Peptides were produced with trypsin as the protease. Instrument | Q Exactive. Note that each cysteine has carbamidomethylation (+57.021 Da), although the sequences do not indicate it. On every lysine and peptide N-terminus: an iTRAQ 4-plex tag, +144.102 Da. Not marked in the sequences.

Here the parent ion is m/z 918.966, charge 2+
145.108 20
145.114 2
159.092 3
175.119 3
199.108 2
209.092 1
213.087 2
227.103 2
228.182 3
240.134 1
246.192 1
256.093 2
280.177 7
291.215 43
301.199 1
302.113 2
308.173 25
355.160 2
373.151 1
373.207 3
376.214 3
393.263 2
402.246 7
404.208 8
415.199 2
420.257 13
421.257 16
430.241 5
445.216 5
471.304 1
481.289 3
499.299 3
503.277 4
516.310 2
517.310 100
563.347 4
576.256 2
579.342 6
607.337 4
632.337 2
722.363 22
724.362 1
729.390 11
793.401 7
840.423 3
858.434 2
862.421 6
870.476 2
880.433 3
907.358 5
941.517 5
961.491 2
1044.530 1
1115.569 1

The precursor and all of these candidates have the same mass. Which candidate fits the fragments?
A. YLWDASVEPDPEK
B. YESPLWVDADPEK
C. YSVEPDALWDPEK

It's A: YLWDASVEPDPEK. Matching the b and y ions to the spectrum gives 14 for A, 5 for B and 5 for C.

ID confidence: 99%
Identified fragments: 145.108 is intact tag | 159.092 is imm W | 199.108 is EP-CO internal | 209.092 is EP-H2O internal | 213.087 is PD internal | 227.103 is EP internal | 280.177 is a1 | 291.215 is y1 | 302.113 is WD internal | 308.173 is b1 | 373.151 is WDA internal | 393.263 is a2 | 402.246 is y2-H2O | 415.199 is LWD internal | 420.257 is y2 | 421.257 is b2 | 499.299 is y3-H2O | 517.310 is y3 | 579.342 is a3 | 607.337 is b3 | 632.337 is y4 | 722.363 is b4 | 729.390 is y5 | 793.401 is b5 | 840.423 is y6-H2O | 858.434 is y6 | 862.421 is b6-H2O | 880.433 is b6 | 961.491 is b7-H2O | 1044.530 is y8 | 1115.569 is y9